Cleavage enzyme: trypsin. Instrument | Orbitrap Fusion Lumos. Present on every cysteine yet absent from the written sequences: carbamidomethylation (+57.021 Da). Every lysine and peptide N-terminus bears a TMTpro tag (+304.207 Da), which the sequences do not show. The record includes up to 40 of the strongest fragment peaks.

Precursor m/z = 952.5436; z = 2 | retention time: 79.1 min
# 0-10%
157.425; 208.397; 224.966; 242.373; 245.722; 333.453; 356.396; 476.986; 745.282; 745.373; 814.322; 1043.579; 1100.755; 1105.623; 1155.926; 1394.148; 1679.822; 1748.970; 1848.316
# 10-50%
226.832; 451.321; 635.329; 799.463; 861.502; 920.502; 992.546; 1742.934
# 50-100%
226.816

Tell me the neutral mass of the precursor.
Taking the proton mass 1.00728 off the m/z and then multiplying by 2 gives 1903.073 Da.

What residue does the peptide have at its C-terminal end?
It is lysine (K).

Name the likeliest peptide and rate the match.
NSELLMLGQYK (prob. 99%)

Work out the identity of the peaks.
451.321 y1, 799.463 y4, 1043.579 y6, 635.329 b3, 861.502 b5, 992.546 b6, 1105.623 b7

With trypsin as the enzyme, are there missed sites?
No, none.

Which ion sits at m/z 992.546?
The peak at m/z 992.546 belongs to b6, i.e. the first 6 residues (NSELLM), charge 1+.

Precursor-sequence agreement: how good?
A theoretical m/z of 952.5440 puts the error at -0.4 ppm.

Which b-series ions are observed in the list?
b3, b5, b6 and b7.